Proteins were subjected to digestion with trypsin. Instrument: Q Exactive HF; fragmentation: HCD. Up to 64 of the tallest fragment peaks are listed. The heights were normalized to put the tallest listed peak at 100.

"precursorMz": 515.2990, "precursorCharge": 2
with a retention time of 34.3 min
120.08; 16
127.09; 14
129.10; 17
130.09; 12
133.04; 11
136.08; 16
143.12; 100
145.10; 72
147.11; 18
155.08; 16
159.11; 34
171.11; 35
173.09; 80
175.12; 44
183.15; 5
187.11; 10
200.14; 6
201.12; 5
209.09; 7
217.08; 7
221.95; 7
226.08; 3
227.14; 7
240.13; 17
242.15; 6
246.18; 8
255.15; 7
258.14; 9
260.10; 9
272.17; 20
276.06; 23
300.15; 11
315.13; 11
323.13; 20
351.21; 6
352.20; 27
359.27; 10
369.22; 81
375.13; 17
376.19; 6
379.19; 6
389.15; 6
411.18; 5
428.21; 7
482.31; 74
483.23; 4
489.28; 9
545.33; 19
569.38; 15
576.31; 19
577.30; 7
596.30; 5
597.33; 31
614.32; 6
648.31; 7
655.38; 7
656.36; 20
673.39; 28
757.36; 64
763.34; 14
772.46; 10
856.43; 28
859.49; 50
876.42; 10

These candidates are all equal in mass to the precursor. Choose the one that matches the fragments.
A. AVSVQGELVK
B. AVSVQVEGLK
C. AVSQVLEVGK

The answer is A, AVSVQGELVK.

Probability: 99%
Fragment matches: 129.10 = y1-18, 130.09 = y1-17, 143.12 = a2, 147.11 = y1, 171.11 = b2, 240.13 = b3-18, 246.18 = y2, 258.14 = b3, 300.15 = internal GEL, 359.27 = y3, 428.21 = internal QGEL, 545.33 = y5, 655.38 = y6-18, 656.36 = y6-17, 673.39 = y6, 772.46 = y7, 859.49 = y8
Apparently also in the isolation window: TAVC(+57.02)DIPPR (2+), giving 173.09 = b2, 175.12 = y1, 272.17 = y2, 369.22 = y3, 482.31 = y4, 597.33 = y5, 757.36 = y6, 856.43 = y7